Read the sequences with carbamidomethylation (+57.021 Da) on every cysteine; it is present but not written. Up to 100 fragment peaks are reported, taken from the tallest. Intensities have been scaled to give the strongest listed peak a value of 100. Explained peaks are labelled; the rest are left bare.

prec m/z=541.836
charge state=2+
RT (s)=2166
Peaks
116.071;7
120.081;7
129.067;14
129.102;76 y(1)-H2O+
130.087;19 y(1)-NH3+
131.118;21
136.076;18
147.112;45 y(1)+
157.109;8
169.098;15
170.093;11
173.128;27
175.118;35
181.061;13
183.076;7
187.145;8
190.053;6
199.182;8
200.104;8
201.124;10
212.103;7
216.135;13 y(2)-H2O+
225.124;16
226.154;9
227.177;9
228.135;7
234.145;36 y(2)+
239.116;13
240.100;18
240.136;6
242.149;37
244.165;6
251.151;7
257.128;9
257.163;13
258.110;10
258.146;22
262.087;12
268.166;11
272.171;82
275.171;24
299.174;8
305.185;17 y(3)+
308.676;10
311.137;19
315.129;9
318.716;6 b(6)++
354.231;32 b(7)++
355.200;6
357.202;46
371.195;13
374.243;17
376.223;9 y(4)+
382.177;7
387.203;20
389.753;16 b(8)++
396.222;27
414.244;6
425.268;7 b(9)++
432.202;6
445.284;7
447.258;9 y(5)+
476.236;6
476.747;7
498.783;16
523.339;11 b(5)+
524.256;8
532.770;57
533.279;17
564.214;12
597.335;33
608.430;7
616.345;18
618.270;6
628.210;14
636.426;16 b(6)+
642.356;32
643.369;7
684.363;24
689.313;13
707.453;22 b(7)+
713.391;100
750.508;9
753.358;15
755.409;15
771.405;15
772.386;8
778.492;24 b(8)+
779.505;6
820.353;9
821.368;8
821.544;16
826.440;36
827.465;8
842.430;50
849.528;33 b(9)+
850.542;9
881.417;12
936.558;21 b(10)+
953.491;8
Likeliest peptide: RVPVAIAAASK
Posterior probability: 0.99
Explained intensity: 23%; Bonds covered: 6 of 10; Neutral mass: 1081.657 Da; Residues the ladder does not order: R1-A5

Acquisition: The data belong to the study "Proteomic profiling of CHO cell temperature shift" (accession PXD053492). organism=Cricetulus griseus. Digestion: trypsin. The peptide ions were fragmented by HCD; the mass spectrometer was Orbitrap Eclipse.